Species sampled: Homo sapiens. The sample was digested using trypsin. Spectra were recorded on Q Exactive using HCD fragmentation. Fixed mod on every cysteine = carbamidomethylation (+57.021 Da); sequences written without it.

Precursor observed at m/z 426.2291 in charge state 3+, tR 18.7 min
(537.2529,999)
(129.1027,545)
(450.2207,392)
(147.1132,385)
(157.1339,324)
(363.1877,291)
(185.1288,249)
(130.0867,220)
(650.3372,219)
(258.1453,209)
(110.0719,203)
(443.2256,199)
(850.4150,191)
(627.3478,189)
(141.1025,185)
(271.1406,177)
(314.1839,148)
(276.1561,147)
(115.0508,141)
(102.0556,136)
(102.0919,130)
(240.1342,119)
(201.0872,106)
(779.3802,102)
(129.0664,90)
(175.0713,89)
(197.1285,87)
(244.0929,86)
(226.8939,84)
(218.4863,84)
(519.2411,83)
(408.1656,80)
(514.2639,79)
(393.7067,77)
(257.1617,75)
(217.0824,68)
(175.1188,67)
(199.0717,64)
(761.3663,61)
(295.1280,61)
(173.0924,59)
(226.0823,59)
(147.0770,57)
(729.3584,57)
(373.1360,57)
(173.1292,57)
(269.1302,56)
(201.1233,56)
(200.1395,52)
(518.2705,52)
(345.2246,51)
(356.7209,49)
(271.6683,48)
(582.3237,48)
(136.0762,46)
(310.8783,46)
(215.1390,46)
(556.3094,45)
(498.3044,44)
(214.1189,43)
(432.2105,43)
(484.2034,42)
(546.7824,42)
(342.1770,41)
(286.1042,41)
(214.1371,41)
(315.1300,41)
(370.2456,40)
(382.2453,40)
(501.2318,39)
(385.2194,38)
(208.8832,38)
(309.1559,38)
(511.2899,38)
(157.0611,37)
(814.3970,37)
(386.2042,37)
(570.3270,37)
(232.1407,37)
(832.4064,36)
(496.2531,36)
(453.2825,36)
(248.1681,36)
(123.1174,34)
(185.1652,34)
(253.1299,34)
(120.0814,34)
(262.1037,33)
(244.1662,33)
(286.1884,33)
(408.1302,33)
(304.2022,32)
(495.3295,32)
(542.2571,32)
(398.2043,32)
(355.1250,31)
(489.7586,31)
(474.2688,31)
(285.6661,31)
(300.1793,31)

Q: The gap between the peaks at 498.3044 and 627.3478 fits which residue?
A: Spacing 129.0434 -> glutamate (E), residue mass 129.0426.

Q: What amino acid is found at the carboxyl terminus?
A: Lysine, symbol K.

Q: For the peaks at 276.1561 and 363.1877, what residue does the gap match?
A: Delta = 87.0316; match: serine (S) (residue mass 87.0320).

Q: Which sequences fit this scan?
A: IAK(gg)AEISSSEK - firm, 99%

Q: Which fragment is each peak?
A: y1 = 147.11, y2 = 276.16, y3 = 363.19, y4 = 450.22, y5 = 537.25, y5++ = 269.13, y6 = 650.34, y7 = 779.38, y8 = 850.42, y9++ = 546.78, b2 = 185.13, b3++ = 214.14, b4 = 498.30, b5 = 627.35, y1-H2O = 129.10, y1-NH3 = 130.09, y2-H2O = 258.15, y3-H2O++ = 173.09, y4-H2O = 432.21, y5-H2O = 519.24, y7-H2O = 761.37, y8-H2O = 832.41, a2 = 157.13, int SS-CO = 147.08, int SS-H2O = 157.06, int IS-CO = 173.13, int SS = 175.07, int SE-H2O = 199.07, int AE = 201.09, int IS = 201.12, int SE = 217.08, int SSS-H2O = 244.09, int SSS = 262.10, int AK(gg)-CO = 286.19, int AK(gg) = 314.18, int AK(gg)A = 385.22, int K(gg)AE = 443.23, int AK(gg)AE = 514.26, int K(gg)AEI = 556.31, immonium E = 102.06

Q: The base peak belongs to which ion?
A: m/z 537.2529 is y5: the last 5 residues (SSSEK), charge 1+.

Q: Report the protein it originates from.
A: E3 ubiquitin-protein ligase UBR5 (UBR5, O95071), residues 1139 to 1149.